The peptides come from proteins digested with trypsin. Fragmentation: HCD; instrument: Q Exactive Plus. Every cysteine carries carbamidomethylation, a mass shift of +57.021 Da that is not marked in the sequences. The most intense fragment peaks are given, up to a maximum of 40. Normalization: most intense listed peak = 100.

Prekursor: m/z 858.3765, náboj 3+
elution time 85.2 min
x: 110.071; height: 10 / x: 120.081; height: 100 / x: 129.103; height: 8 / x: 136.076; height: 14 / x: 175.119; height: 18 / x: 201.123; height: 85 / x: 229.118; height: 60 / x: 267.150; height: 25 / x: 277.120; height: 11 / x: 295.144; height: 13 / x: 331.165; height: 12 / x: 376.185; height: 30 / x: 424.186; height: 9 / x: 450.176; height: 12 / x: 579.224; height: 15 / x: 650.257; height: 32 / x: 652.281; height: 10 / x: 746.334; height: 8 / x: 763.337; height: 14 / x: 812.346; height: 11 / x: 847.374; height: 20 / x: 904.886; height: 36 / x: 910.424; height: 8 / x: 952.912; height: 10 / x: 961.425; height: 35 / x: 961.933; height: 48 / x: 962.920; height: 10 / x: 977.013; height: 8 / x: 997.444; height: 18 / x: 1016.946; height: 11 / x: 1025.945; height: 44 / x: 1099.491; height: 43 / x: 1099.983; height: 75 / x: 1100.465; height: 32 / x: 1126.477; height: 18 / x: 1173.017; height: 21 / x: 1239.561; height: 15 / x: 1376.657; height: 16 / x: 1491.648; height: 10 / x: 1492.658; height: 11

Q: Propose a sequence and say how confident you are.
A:
#1 DLFFELDAMDHLESFIAECDR, probability 0.90

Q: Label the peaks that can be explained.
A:
mz,ion
175.119,y1+
450.176,y3+
579.224,y4+
650.257,y5+
763.337,y6+
910.424,y7+
997.444,y8+
1126.477,y9+
1239.561,y10+
1491.648,y12+
746.334,y12++
847.374,y14++
904.886,y15++
961.425,y16++
1025.945,y17++
1099.491,y18++
1173.017,y19++
229.118,b2+
376.185,b3+
952.912,y16-NH3++
1016.946,y17-H2O++
201.123,a2+
267.150,FF-CO internal
277.120,FE internal
295.144,FF internal
424.186,FFE internal
110.071,imm. H
120.081,imm. F
961.933,y16++ M+1
1492.658,y12+ M+1

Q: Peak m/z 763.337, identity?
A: Ion y6+ is the peak at m/z 763.337: the last 6 residues (IAECDR), charge 1+.

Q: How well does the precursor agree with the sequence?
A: Compared with the calculated m/z (858.3823), the error amounts to -6.7 ppm.

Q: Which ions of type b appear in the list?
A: b2 and b3.